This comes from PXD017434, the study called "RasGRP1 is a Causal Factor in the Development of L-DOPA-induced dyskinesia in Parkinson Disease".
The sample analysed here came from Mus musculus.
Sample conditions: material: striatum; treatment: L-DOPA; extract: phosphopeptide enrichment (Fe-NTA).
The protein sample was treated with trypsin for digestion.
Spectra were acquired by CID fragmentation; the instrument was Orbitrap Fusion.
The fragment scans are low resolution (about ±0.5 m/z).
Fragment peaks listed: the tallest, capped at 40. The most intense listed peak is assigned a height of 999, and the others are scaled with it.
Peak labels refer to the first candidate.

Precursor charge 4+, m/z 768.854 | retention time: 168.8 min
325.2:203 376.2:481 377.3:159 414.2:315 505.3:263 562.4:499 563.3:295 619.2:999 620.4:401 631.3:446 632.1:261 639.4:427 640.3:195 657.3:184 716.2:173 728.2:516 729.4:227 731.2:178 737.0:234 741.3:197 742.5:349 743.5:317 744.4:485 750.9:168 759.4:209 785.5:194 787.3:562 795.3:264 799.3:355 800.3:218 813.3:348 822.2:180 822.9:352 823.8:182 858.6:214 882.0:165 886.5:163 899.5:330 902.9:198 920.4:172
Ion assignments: 376.2: y1 +K[TMT6plex], 505.3: y2 +E, 562.4: y3 +G, 619.2: y4 +G, 631.3: y12 2+, 414.2: b5, 657.3: b8 +ATA, 728.2: b9 +A, 799.3: b10 +A, 886.5: b11 +S, 750.9: b19 2+, 822.9: b21 2+ +SG, 759.4: y6-H2O, 325.2: b4-H2O, 785.5: b20-H2O 2+, 744.4: p-H3PO4 4+, 377.3: y1 M+1, 620.4: y4 M+1, 729.4: b9 M+1, 800.3: b10 M+1
First choice: [Acetyl]-AASAAATAAASAATAASAASGS[Phospho]PGSGEGSAGGEK[TMT6plex]
Confidence in the match: 75%
Competing matches: [Acetyl]-AASAAATAAASAATAASAAS[Phospho]GSPGSGEGSAGGEK[TMT6plex] (prob. 5%); anything else (prob. 20%)